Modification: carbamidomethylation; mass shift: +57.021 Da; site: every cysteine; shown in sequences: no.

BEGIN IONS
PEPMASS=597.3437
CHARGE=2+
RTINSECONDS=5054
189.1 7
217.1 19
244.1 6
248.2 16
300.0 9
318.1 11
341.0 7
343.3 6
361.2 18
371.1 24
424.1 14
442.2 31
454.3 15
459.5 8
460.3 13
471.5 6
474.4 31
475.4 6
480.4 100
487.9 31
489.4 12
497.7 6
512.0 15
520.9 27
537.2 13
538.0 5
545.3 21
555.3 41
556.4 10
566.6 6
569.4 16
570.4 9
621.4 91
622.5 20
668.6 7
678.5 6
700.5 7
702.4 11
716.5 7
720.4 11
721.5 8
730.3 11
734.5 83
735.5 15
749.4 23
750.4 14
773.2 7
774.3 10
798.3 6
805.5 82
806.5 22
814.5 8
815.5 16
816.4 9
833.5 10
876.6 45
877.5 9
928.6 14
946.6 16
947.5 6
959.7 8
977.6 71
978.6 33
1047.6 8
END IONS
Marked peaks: 248.2 = y2 +TK, 361.2 = y3 +L, 474.4 = y4 +L, 621.4 = y5 +F, 734.5 = y6 +I, 805.5 = y7 +A, 876.6 = y8 +A, 977.6 = y9 +T, 489.4 = y9(2+), 217.1 = b2 +SE, 318.1 = b3 +T, 460.3 = b5 +AA, 720.4 = b7 +IF, 833.5 = b8 +L, 946.6 = b9 +L, 1047.6 = b10 +T, 343.3 = y3-H2O, 716.5 = y6-H2O, 371.1 = b4-H2O, 442.2 = b5-H2O, 555.3 = b6-H2O, 702.4 = b7-H2O, 815.5 = b8-H2O, 928.6 = b9-H2O, 189.1 = a2, 475.4 = y4 isotope, 556.4 = b6-H2O isotope, 622.5 = y5 isotope, 735.5 = y6 isotope, 806.5 = y7 isotope, 816.4 = b8-H2O isotope, 877.5 = y8 isotope, 947.5 = b9 isotope, 978.6 = y9 isotope
Possible peptides: {"SETAAIFLLTK": "99%"}
PTMs: none | Formula: C55H92N12O17 | Monoisotopic mass: 1192.6703 Da | Bonds covered: 9 of 10 | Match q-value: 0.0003 | Species: Mesomycoplasma hyopneumoniae | Observed mass: 1192.673 Da | Residues the ladder does not order: S1-E2

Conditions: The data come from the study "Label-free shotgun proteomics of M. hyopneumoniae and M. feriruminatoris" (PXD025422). The study covers Mesomycoplasma hyopneumoniae 232 and Mycoplasma feriruminatoris. Sample conditions: strain: 232; material: cells; medium: Hayflick medium without glucose with 0.5% sodium pyruvate; time: 48 h growth. Protease for the digest: trypsin. Acquisition details: instrument LTQ Orbitrap Velos, fragmentation CID. MS2 resolution: low (0.5 m/z tolerance).